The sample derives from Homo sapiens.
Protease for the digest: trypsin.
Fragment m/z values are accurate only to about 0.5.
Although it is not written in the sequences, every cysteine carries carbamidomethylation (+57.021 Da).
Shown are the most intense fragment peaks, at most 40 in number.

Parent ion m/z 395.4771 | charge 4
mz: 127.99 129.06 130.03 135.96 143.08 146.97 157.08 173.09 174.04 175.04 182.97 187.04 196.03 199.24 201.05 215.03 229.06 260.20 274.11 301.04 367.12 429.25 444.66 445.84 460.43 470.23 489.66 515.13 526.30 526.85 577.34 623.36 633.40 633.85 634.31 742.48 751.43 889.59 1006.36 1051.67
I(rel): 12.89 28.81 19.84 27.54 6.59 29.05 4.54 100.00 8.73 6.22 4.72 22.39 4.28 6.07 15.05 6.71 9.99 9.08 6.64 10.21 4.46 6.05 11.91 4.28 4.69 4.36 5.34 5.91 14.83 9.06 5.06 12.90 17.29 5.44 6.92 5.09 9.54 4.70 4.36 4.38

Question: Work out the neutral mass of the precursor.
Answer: 1577.879 Da, the result of (m/z minus 1.00728) times 4.

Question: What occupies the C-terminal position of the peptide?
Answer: Lysine, written K.

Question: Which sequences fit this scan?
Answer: SIIDVYHKYSLIK (firm)

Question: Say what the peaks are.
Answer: 129.06: y1-H2O, 135.96: Y immonium, 146.97: y1, 173.09: a2, 187.04: y3^2, 201.05: b2, 260.20: y2, 429.25: b4, 444.66: y7^2, 526.30: y8^2, 623.36: y5, 633.40: y10^2, 751.43: y6, 1051.67: y8

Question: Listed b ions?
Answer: b2 and b4.

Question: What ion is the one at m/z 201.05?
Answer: m/z 201.05 corresponds to b2, i.e. the first 2 residues (SI), charge 1+.

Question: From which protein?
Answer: Protein S100-A8 (S100A8, P05109), residues 11 to 23.

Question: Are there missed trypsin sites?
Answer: 1 found, after K8.